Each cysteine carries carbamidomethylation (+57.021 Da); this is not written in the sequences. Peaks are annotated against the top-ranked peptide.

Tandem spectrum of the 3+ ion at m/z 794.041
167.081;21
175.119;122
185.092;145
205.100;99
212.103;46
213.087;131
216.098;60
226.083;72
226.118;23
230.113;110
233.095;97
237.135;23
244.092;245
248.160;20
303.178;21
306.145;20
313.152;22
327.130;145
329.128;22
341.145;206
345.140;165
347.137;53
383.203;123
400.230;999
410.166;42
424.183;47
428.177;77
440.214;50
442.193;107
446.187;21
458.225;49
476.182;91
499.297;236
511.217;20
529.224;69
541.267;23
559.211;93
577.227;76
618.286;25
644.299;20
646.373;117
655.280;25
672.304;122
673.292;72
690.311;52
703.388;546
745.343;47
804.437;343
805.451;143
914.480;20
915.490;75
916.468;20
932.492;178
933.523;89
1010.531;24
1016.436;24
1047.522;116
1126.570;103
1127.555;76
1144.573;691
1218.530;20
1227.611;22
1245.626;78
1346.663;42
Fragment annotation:
175.119 y1 +R
303.178 y2 +Q
400.230 y3 +P
499.297 y4 +V
646.373 y5 +F
703.388 y6 +G
804.437 y7 +T
932.492 y8 +Q
1047.522 y9 +D
1144.573 y10 +P
1245.626 y11 +T
1346.663 y12 +T
233.095 b2 +MT
347.137 b3 +N
476.182 b4 +E
577.227 b5 +T
690.311 b6 +I
383.203 y3-NH3
914.480 y8-H2O
1126.570 y10-H2O
1127.555 y10-NH3
1227.611 y11-H2O
329.128 b3-H2O
559.211 b5-H2O
672.304 b6-H2O
673.292 b6-NH3
1016.436 b9-H2O
1218.530 b11-H2O
205.100 a2
185.092 PD-CO internal
212.103 QT-H2O internal
213.087 PD internal
216.098 TN internal
226.083 NE-H2O internal
226.118 PQ internal
230.113 QT internal
244.092 NE internal
306.145 TGF internal
327.130 TNE-H2O internal
341.145 PDQ internal
345.140 TNE internal
442.193 TPDQ internal
446.187 TNET internal
458.225 NETI internal
Proposed peptide: MTNETIDQTTTPDQTGFVPQR
Match confidence: 99%
Modified residues: none
Formula: C99H158N28O38S
Cleavages seen: 17 of 20
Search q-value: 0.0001
Measured neutral mass: 2379.101 Da

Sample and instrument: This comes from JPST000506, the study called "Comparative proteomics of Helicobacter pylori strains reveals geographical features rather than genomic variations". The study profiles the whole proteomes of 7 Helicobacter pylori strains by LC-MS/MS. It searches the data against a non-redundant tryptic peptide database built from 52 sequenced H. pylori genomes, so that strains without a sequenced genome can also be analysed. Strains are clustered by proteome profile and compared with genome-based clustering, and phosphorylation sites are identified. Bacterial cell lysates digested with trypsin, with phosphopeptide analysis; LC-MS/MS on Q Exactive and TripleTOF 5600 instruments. The sample: organism: Helicobacter pylori. The digestion used trypsin.